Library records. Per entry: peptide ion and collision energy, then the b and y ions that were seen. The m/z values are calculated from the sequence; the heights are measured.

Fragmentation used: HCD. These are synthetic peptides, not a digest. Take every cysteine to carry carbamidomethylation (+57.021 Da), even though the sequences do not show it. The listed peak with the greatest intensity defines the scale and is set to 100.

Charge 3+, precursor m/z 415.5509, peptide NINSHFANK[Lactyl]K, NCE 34
147.113	40	y1
228.134	12	b2
340.192	4	y5^2+
347.229	63	y2
408.722	55	y6^2+
452.238	23	y7^2+
461.272	53	y3
509.259	20	y8^2+
532.309	80	y4
679.377	100	y5
816.436	18	y6
903.468	6	y7

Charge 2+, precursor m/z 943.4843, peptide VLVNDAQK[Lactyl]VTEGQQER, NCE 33
175.119	27	y1
213.160	53	b2
312.228	9	b3
432.220	9	y3
612.335	5	b6
617.300	45	y5
637.820	5	y10^2+
746.343	28	y6
847.390	100	y7
946.459	91	y8
1146.575	71	y9
1274.634	46	y10
1345.671	34	y11
1460.698	21	y12
1574.740	36	y13
1673.809	8	y14

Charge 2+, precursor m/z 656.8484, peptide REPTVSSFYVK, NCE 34
147.113	68	y1
246.181	37	y2
286.151	14	b2
409.245	10	y3
583.320	6	b5
643.345	4	y5
757.384	39	b7
904.452	100	b8
1027.546	6	y9
1067.516	91	b9
1156.589	6	y10
1166.584	25	b10

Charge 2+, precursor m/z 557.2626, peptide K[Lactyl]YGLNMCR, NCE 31
175.119	60	y1
364.187	63	b2
375.673	17	y6^2+
421.208	100	b3
466.190	3	y3
534.292	7	b4
580.233	1	y4
648.335	7	b5
750.339	57	y6
779.376	2	b6
939.406	1	b7

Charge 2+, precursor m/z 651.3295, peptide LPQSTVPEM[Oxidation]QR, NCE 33
175.119	12	y1
211.144	14	b2
303.178	2	y2
338.658	9	y5^2+
339.203	7	b3
426.235	6	b4
450.213	4	y3
527.282	34	b5
546.261	2	y9^2+
594.788	35	y10^2+
626.351	4	b6
676.308	100	y5
775.377	19	y6
876.424	19	y7
963.456	64	y8
1091.515	25	y9
1188.568	4	y10

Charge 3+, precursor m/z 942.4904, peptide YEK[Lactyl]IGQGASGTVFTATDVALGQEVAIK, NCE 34
147.113	73	y1
260.197	34	y2
293.113	11	b2
331.234	41	y3
430.302	37	y4
493.229	96	b3
559.345	15	y5
606.313	31	b4
663.335	15	b5
687.404	12	y6
744.425	100	y7
791.393	22	b6
848.415	15	b7
857.509	47	y8
928.546	53	y9
1027.615	19	y10
1243.689	21	y12
1314.726	17	y13

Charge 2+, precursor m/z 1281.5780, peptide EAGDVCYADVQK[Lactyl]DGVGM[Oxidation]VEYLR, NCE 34
175.119	100	y1
201.087	17	b2
288.203	28	y2
373.135	41	b4
451.266	45	y3
472.204	26	b5
580.309	30	y4
679.377	30	y5
826.413	14	y6
883.434	46	y7
1039.524	76	y9
1154.551	44	y10
1354.667	53	y11
1482.726	40	y12
1581.794	18	y13

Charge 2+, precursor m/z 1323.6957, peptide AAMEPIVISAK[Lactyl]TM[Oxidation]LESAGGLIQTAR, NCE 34
175.119	65	y1
246.156	26	y2
274.122	27	b3
347.204	26	y3
403.165	59	b4
475.262	50	y4
500.217	26	b5
588.346	33	y5
613.301	38	b6
712.370	46	b7
758.452	20	y7
815.473	75	y8
825.454	17	b8
886.510	38	y9
973.543	100	y10
1102.585	51	y11
1215.669	59	y12
1362.705	23	y13
1463.752	44	y14
1663.868	26	y15
1821.938	57	y17
1935.022	35	y18

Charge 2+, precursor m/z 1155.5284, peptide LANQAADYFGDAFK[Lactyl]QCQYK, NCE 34
147.113	39	y1
185.128	73	b2
299.171	100	b3
310.176	52	y2
427.230	72	b4
438.235	51	y3
498.267	58	b5
569.304	16	b6
684.331	15	b7
1316.594	47	y10

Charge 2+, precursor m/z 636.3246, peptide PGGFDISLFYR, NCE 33
155.081	30	b2
175.119	18	y1
212.103	35	b3
338.182	8	y2
359.171	10	b4
474.198	36	b5
485.251	13	y3
559.287	5	y9^2+
587.282	1	b6
598.335	12	y4
674.314	1	b7
685.367	57	y5
787.398	1	b8
798.451	59	y6
913.478	47	y7
1060.546	14	y8
1117.568	39	y9
1174.589	100	y10

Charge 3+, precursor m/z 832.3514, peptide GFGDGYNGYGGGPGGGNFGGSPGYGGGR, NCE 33
175.119	7	y1
205.097	9	b2
232.140	4	y2
255.127	1	y5^2+
262.119	8	b3
289.162	4	y3
332.164	23	y7^2+
346.183	21	y4
375.680	2	y8^2+
377.146	4	b4
404.191	1	y9^2+
434.167	2	b5
506.236	4	y11^2+
509.247	10	y5
566.268	23	y6
597.230	3	b6
663.321	100	y7
697.316	8	y16^2+
711.273	3	b7
725.827	1	y17^2+
750.353	12	y8
768.295	2	b8
782.848	1	y19^2+
807.374	30	y9
864.380	88	y20^2+
864.396	88	y10
931.358	2	b9
1011.464	24	y11
1045.401	1	b11
1102.422	3	b12
1125.507	6	y12
1182.529	5	y13
1239.550	4	y14
1296.572	3	y15
1370.540	1	b16
1393.624	2	y16
1484.583	2	b17
1564.689	1	y19

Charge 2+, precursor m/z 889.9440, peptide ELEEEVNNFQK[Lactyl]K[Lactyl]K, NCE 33
147.113	72	y1
243.134	49	b2
347.229	80	y2
547.345	63	y3
675.404	31	y4
822.472	40	y5
825.423	27	y12^2+
936.515	53	y6
1050.558	100	y7
1149.626	72	y8
1278.669	35	y9

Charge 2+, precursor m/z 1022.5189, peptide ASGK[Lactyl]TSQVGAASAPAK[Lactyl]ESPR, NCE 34
175.119	10	y1
359.204	13	y3
416.214	15	b4
517.262	7	b5
732.352	6	b7
856.452	34	y7
927.489	20	y8
959.479	14	b10
1014.521	25	y9
1085.559	30	y10
1156.596	16	y11
1213.617	100	y12
1312.686	37	y13
1440.744	12	y14
1527.776	17	y15
1628.824	17	y16

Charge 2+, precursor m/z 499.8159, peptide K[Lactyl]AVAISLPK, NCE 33
147.113	17	y1
244.166	100	y2
272.160	3	b2
357.250	7	y3
371.229	4	b3
399.758	1	y8^2+
442.266	9	b4
555.350	8	b5
642.382	21	b6
727.471	3	y7
755.466	8	b7
798.508	12	y8